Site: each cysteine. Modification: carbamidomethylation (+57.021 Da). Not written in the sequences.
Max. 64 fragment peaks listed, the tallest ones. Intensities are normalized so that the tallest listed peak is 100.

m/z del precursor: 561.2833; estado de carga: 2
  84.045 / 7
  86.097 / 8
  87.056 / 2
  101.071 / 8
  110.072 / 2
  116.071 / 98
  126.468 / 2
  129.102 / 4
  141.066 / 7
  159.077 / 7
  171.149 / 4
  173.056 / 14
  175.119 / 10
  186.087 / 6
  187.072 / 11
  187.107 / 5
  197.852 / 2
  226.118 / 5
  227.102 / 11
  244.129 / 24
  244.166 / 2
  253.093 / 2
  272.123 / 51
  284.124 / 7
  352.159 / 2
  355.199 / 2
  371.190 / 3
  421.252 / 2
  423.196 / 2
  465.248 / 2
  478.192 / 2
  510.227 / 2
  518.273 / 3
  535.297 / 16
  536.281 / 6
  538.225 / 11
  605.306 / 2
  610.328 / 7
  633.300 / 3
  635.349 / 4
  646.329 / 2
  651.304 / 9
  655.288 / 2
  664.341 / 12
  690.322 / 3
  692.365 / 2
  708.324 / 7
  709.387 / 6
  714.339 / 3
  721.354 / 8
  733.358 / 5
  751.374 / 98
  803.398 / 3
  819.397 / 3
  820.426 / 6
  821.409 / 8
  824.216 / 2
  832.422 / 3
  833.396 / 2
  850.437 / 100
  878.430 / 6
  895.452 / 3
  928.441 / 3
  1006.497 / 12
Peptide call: DGVVSENFVR (very high, 99%)
PTMs: none
Molecular formula: C48H76N14O17
Precursor mass error: +0.7 ppm
Share of listed intensity explained: 53%
Backbone bonds with an ion: 7 of 9
Species: Sordaria macrospora
Observed mass: 1120.552 Da
Order not fixed by the main ion series: D1-G2, F8-V9
Assignments:
m/z 84.045: E-H2O immonium
m/z 87.056: N immonium
m/z 173.056: b2
m/z 175.119: y1
m/z 187.107: int(VS)
m/z 244.129: a3
m/z 272.123: b3
m/z 371.190: b4
m/z 421.252: y3
m/z 478.192: int(SENF)
m/z 518.273: y4-NH3
m/z 535.297: y4
m/z 646.329: y5-H2O
m/z 664.341: y5
m/z 733.358: y6-H2O
m/z 751.374: y6
m/z 832.422: y7-H2O
m/z 850.437: y7

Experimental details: Derived from Sordaria macrospora. Conditions of this sample: strain: R19027 (wild type); genotype: wild type; genome: PRJNA391581; material: mycelium; time: 7 days; medium: BMM liquid medium; method: trypsin digestion, pH 8. Enzymatic digestion was performed using trypsin.